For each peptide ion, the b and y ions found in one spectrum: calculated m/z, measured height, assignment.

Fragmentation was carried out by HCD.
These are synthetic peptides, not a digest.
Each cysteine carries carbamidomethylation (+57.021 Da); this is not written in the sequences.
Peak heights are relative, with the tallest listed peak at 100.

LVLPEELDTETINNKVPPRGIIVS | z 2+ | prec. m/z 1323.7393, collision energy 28
peak(213.160, 8) <b2>
peak(326.244, 3) <b3>
peak(681.382, 5) <b6>
peak(741.462, 3) <y7>
peak(794.466, 2) <b7>
peak(838.515, 100) <y8>
peak(869.497, 3) <y16^2>
peak(909.493, 5) <b8>
peak(937.583, 8) <y9>
peak(983.552, 3) <y18^2>
peak(1048.073, 5) <y19^2>
peak(1065.678, 3) <y10>
peak(1080.089, 4) <b19^2>
peak(1108.600, 5) <b20^2>
peak(1139.583, 4) <b10>
peak(1161.121, 62) <y21^2>
peak(1165.142, 5) <b21^2>
peak(1179.721, 4) <y11>
peak(1217.663, 24) <y22^2>
peak(1221.684, 9) <b22^2>
peak(1240.631, 2) <b11>
peak(1271.218, 18) <b23^2>
peak(1293.764, 8) <y12>
peak(1406.848, 2) <y13>
peak(1507.896, 6) <y14>
peak(1737.986, 5) <y16>
peak(1808.964, 19) <b16>

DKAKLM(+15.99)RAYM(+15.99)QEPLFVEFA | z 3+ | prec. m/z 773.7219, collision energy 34
peak(237.123, 100) <y2>
peak(244.129, 8) <b2>
peak(315.166, 9) <b3>
peak(366.166, 5) <y3>
peak(443.261, 5) <b4>
peak(556.345, 2) <b5>
peak(620.812, 3) <b10^2>
peak(684.842, 8) <b11^2>
peak(703.381, 5) <b6>
peak(725.387, 1) <y6>
peak(749.363, 52) <b12^2>
peak(797.889, 20) <b13^2>
peak(822.440, 27) <y7>
peak(854.431, 56) <b14^2>
peak(859.482, 1) <b7>
peak(927.966, 40) <b15^2>
peak(977.500, 12) <b16^2>
peak(1042.021, 8) <b17^2>
peak(1093.582, 2) <b9>
peak(1240.618, 2) <b10>

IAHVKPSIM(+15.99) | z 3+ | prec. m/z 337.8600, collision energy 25
peak(166.053, 100) <y1>
peak(185.128, 11) <b2>
peak(275.179, 8) <b5^2>
peak(279.137, 6) <y2>
peak(322.187, 40) <b3>
peak(323.705, 3) <b6^2>
peak(367.221, 14) <b7^2>
peak(414.226, 35) <y7^2>
peak(421.256, 20) <b4>
peak(423.763, 17) <b8^2>
peak(449.744, 94) <y8^2>
peak(463.222, 26) <y4>
peak(549.351, 8) <b5>
peak(591.317, 18) <y5>
peak(690.385, 39) <y6>
peak(733.436, 21) <b7>

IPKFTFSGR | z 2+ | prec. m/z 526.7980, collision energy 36
peak(175.119, 12) <y1>
peak(211.144, 6) <b2>
peak(339.239, 2) <b3>
peak(421.730, 13) <y7^2>
peak(466.241, 13) <y4>
peak(470.256, 25) <y8^2>
peak(486.307, 3) <b4>
peak(567.289, 42) <y5>
peak(714.357, 100) <y6>
peak(842.452, 44) <y7>
peak(939.505, 19) <y8>

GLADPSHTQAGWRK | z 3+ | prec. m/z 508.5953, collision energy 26
peak(147.113, 6) <y1>
peak(171.113, 21) <b2>
peak(242.150, 5) <b3>
peak(357.177, 4) <b4>
peak(492.262, 4) <y8^2>
peak(546.315, 1) <y4>
peak(584.305, 92) <y10^2>
peak(617.352, 2) <y5>
peak(641.818, 25) <y11^2>
peak(677.337, 100) <y12^2>
peak(846.458, 1) <y7>

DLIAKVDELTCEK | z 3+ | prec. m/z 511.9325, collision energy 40
peak(147.113, 68) <y1>
peak(229.118, 79) <b2>
peak(269.121, 2) <y4^2>
peak(276.155, 31) <y2>
peak(342.202, 12) <b3>
peak(413.239, 3) <b4>
peak(436.186, 78) <y3>
peak(537.234, 100) <y4>
peak(561.279, 47) <y9^2>
peak(596.798, 33) <y10^2>
peak(640.403, 2) <b6>
peak(650.318, 33) <y5>
peak(653.340, 6) <y11^2>
peak(755.430, 4) <b7>
peak(779.360, 31) <y6>
peak(884.472, 4) <b8>
peak(894.387, 81) <y7>
peak(993.456, 79) <y8>
peak(1121.551, 13) <y9>
peak(1192.588, 5) <y10>

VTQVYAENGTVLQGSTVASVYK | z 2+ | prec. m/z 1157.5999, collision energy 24
peak(310.176, 21) <y2>
peak(329.182, 32) <b3>
peak(409.245, 12) <y3>
peak(428.250, 34) <b4>
peak(496.277, 26) <y4>
peak(567.314, 38) <y5>
peak(591.314, 24) <b5>
peak(662.351, 18) <b6>
peak(666.382, 11) <y6>
peak(767.430, 9) <y7>
peak(791.393, 26) <b7>
peak(854.462, 7) <y8>
peak(905.436, 16) <b8>
peak(911.483, 74) <y9>
peak(943.978, 16) <y18^2>
peak(962.458, 13) <b9>
peak(993.513, 5) <y19^2>
peak(1039.542, 59) <y10>
peak(1057.542, 10) <y20^2>
peak(1063.505, 9) <b10>
peak(1152.626, 100) <y11>
peak(1162.574, 18) <b11>
peak(1251.694, 35) <y12>
peak(1275.658, 13) <b12>
peak(1352.742, 26) <y13>
peak(1403.717, 10) <b13>
peak(1409.763, 50) <y14>
peak(1523.806, 58) <y15>
peak(1652.849, 46) <y16>
peak(1723.886, 55) <y17>
peak(1747.886, 5) <b17>
peak(1886.949, 40) <y18>
peak(1986.018, 10) <y19>

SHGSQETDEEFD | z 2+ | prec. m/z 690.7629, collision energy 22
peak(134.045, 4) <y1>
peak(281.113, 50) <y2>
peak(282.120, 3) <b3>
peak(410.156, 4) <y3>
peak(421.667, 2) <b8^2>
peak(486.189, 7) <b9^2>
peak(497.210, 2) <b5>
peak(539.198, 2) <y4>
peak(550.710, 36) <b10^2>
peak(624.244, 24) <b11^2>
peak(626.253, 10) <b6>
peak(654.225, 1) <y5>
peak(727.301, 7) <b7>
peak(755.273, 3) <y6>
peak(842.328, 9) <b8>
peak(884.316, 2) <y7>
peak(971.370, 19) <b9>
peak(1100.413, 100) <b10>
peak(1247.481, 2) <b11>

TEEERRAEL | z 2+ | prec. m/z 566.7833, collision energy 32
peak(132.102, 17) <y1>
peak(231.098, 70) <b2>
peak(322.696, 100) <y5^2>
peak(360.140, 9) <b3>
peak(387.217, 80) <y6^2>
peak(401.196, 28) <b6^2>
peak(436.715, 10) <b7^2>
peak(451.738, 80) <y7^2>
peak(501.236, 66) <b8^2>
peak(516.259, 10) <y8^2>
peak(644.384, 11) <y5>

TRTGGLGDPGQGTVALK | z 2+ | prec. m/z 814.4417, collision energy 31
peak(147.113, 11) <y1>
peak(258.156, 2) <b2>
peak(260.197, 10) <y2>
peak(331.234, 11) <y3>
peak(430.302, 3) <y4>
peak(473.247, 1) <b5>
peak(520.760, 4) <b11^2>
peak(531.350, 1) <y5>
peak(549.270, 4) <b12^2>
peak(586.331, 2) <b6>
peak(588.372, 4) <y6>
peak(599.794, 11) <b13^2>
peak(635.344, 3) <y14^2>
peak(643.352, 2) <b7>
peak(649.328, 7) <b14^2>
peak(684.847, 15) <b15^2>
peak(741.389, 7) <b16^2>
peak(758.379, 100) <b8>
peak(870.504, 61) <y9>
peak(912.453, 2) <b10>
peak(1040.512, 6) <b11>
peak(1042.553, 2) <y11>
peak(1097.533, 3) <b12>
peak(1198.581, 4) <b13>
peak(1297.650, 7) <b14>
peak(1368.687, 10) <b15>
peak(1370.727, 2) <y15>
peak(1481.771, 8) <b16>

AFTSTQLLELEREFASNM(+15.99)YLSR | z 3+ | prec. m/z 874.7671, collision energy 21
peak(175.119, 4) <y1>
peak(219.113, 61) <b2>
peak(262.151, 17) <y2>
peak(320.160, 39) <b3>
peak(375.235, 6) <y3>
peak(407.193, 4) <b4>
peak(443.708, 4) <y7^2>
peak(479.227, 5) <y8^2>
peak(508.240, 4) <b5>
peak(538.298, 7) <y4>
peak(552.761, 4) <y9^2>
peak(636.299, 7) <b6>
peak(685.334, 3) <y5>
peak(695.333, 18) <y11^2>
peak(749.383, 15) <b7>
peak(799.377, 10) <y6>
peak(816.396, 24) <y13^2>
peak(833.428, 9) <b14^2>
peak(862.467, 12) <b8>
peak(880.917, 58) <y14^2>
peak(886.409, 30) <y7>
peak(912.462, 4) <b16^2>
peak(937.459, 67) <y15^2>
peak(957.446, 22) <y8>
peak(991.509, 7) <b9>
peak(994.001, 46) <y16^2>
peak(1058.031, 44) <y17^2>
peak(1108.554, 38) <y18^2>
peak(1152.070, 56) <y19^2>
peak(1202.594, 100) <y20^2>

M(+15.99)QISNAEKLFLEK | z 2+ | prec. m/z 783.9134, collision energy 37
peak(147.113, 32) <y1>
peak(276.101, 100) <b2>
peak(276.155, 29) <y2>
peak(389.185, 58) <b3>
peak(389.239, 26) <y3>
peak(389.247, 26) <y6^2>
peak(476.217, 4) <b4>
peak(536.308, 40) <y4>
peak(546.308, 3) <y9^2>
peak(646.366, 4) <y11^2>
peak(649.392, 31) <y5>
peak(661.297, 4) <b6>
peak(777.487, 21) <y6>
peak(906.529, 10) <y7>
peak(977.567, 16) <y8>
peak(1091.609, 15) <y9>
peak(1178.642, 40) <y10>
peak(1291.726, 17) <y11>